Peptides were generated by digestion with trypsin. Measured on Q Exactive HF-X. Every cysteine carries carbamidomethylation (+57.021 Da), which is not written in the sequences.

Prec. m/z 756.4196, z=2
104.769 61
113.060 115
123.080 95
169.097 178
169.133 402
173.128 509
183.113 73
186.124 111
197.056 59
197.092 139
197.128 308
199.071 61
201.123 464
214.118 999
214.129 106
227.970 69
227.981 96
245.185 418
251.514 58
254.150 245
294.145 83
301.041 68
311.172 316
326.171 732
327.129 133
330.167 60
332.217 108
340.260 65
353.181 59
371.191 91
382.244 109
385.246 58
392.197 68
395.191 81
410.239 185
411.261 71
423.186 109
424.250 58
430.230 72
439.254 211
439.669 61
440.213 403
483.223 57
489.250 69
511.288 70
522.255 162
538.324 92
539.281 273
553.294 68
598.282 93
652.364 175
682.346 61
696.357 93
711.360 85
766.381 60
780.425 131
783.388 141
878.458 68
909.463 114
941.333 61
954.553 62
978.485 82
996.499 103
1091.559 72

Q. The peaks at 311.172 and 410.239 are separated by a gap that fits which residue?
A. Gap: 99.067 | Match: valine (V) | Residue mass: 99.068

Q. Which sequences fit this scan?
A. VNPVEIGAESLASLL 0.99

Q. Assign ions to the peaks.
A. 245.185 is y2 | 332.217 is y3 | 214.118 is b2 | 311.172 is b3 | 410.239 is b4 | 539.281 is b5 | 652.364 is b6 | 780.425 is b8 | 909.463 is b9 | 996.499 is b10 | 385.246 is y4-H2O | 197.092 is b2-NH3 | 294.145 is b3-NH3 | 522.255 is b5-NH3 | 978.485 is b10-H2O | 186.124 is a2 | 382.244 is a4 | 511.288 is a5 | 326.171 is int. PVE | 330.167 is int. ESL | 371.191 is int. EIGA | 439.254 is int. PVEI | 440.213 is int. NPVE

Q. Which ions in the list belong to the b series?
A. b2, b3, b4, b5, b6, b8, b9 and b10.

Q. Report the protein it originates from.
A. Globin a1 (Hbb-b1, Q62669), residues 19 to 33 (shared; other genes: 1).

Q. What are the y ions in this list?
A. y2 and y3.